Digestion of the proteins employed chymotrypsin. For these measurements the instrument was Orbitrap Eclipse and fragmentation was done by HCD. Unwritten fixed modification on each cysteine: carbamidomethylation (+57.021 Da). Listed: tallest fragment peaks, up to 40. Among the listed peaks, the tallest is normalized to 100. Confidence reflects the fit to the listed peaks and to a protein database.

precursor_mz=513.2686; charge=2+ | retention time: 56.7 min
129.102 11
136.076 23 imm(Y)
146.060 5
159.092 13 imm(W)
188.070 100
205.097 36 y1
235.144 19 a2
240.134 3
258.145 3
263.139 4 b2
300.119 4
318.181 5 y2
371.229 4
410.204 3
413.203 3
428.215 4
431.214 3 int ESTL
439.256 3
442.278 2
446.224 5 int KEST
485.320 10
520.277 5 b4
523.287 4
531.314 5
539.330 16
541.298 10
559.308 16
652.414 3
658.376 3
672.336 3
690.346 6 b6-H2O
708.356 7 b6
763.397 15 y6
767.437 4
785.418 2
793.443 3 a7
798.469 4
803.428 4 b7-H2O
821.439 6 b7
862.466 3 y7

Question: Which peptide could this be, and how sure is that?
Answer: {"YVKESTLW": "high, 99%"}

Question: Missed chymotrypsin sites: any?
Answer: The count is 2, after Y1 and L7.

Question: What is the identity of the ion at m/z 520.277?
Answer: m/z 520.277 is labelled b4, which refers to the first 4 residues (YVKE), charge 1+.